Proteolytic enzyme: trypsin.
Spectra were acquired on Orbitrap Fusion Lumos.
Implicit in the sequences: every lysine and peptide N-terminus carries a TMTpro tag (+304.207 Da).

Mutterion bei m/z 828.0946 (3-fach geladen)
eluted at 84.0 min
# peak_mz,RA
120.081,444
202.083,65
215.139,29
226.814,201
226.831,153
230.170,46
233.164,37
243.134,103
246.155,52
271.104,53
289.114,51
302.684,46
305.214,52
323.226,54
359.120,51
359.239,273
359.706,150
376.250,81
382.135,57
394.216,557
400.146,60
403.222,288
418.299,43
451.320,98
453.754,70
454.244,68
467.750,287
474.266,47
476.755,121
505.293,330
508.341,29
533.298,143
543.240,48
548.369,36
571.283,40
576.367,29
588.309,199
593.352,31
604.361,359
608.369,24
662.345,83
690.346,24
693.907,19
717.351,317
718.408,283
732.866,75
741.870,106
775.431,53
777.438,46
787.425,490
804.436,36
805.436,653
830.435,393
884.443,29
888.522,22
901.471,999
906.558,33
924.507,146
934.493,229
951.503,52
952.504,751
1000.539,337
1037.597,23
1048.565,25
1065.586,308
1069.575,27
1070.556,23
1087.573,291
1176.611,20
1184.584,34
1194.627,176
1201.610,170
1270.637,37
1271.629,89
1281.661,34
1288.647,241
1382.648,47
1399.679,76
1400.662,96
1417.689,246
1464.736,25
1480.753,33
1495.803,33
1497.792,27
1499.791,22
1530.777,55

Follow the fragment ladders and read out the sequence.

Precursor m/z 828.0946, charge 3+, neutral mass 2481.262 Da.

From a start of water plus a proton (19.018), the y ions read from the C-terminal end:
y2 246.155: +227.137 = a mass that would fit A + R, or L/I + N, or Q + V
y3 359.239: +113.084 = L/I
y4 474.266: +115.027 = D
y5 588.309: +114.043 = N
y6 717.351: +129.042 = E
y7 830.435: +113.084 = L/I
y8 901.471: +71.036 = A
y9 1000.539: +99.068 = V
y10 1087.573: +87.034 = S
y11 1201.610: +114.037 = N
y12 1288.647: +87.037 = S
y13 1417.689: +129.042 = E
y14 1530.777: +113.088 = L/I
Intact peptide (MH+) less the final y ion: 951.49 = a gap (residues unknown)

Stepping through the b ions from the N-terminus, beginning from a proton (1.007):
b1 376.250: +375.243 = A with the terminal +304.21
b2 505.293: +129.043 = E
b3 604.361: +99.068 = V
b4 718.408: +114.047 = N
b5 805.436: +87.028 = S
b6 952.504: +147.068 = F
b7 1065.586: +113.082 = L/I
b8 1194.627: +129.041 = E
b9 1281.661: +87.034 = S

Sequence with mass gaps: AEVNSFLESNSVALENDL[227.137 Da]. Any L could be I.

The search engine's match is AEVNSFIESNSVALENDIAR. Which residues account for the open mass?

227.137: AR, 227.138 by calculation
Peptide mass: 2481.267 Da (calculated).

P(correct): 0.99
Fragment ions: y2 246.155, y3 359.239, y4 474.266, y5 588.309, y6 717.351, y7 830.435, y8 901.471, y9 1000.539, y10 1087.573, y11 1201.610, y12 1288.647, y13 1417.689, y14 1530.777, b1 376.250, b2 505.293, b3 604.361, b4 718.408, b5 805.436, b6 952.504, b7 1065.586, b8 1194.627, b9 1281.661, y5-NH3 571.283, y8-NH3 884.443, y11-NH3 1184.584, y12-H2O 1270.637, y12-NH3 1271.629, y13-H2O 1399.679, y13-NH3 1400.662, b5-H2O 787.425, b6-H2O 934.493, b7-NH3 1048.565, b8-H2O 1176.611, b11-H2O 1464.736, a3 576.367, a5 777.438, a6 924.507, a7 1037.597, internal-NS 202.083, internal-IE-CO 215.139, internal-IE 243.134, internal-SNS-H2O 271.104, internal-SNS 289.114, internal-END 359.120, imm F 120.081, cleaved tag 305.214